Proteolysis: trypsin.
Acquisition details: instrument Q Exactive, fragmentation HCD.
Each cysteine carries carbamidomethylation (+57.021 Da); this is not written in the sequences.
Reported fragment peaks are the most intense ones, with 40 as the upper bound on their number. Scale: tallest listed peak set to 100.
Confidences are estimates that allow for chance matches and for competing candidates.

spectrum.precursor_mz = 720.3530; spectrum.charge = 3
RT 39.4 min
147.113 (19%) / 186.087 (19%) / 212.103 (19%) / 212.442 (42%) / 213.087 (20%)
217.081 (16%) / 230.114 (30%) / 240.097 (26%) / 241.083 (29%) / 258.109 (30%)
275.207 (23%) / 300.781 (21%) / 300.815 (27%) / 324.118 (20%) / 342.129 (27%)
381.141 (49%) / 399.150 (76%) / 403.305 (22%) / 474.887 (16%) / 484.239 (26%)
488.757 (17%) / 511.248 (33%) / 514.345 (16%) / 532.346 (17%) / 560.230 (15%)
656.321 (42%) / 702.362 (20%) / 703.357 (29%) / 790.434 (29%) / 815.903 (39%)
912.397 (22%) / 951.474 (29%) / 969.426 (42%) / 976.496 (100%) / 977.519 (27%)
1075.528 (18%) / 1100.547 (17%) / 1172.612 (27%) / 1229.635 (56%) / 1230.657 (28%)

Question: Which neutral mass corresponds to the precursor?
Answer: 2158.037 Da [(m/z − 1.00728) × 3].

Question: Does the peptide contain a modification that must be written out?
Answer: Modifications to report: none.

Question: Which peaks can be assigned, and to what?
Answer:
147.113  y1
275.207  y2
403.305  y3
532.346  y4
790.434  y6
976.496  y8
488.757  y8²⁺
1172.612  y10
1229.635  y11
815.903  y15²⁺
951.474  y18²⁺
258.109  b2
514.345  y4-H2O
240.097  b2-H2O
241.083  b2-NH3
342.129  b3-NH3
399.150  b4-NH3
511.248  b5-H2O
912.397  b9-H2O
969.426  b10-H2O
230.114  a2
186.087  int GQ
217.081  int SE

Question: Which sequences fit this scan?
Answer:
1. QETGISEGQGPVGEEEEKKK, probability 99%

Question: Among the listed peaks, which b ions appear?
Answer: b2.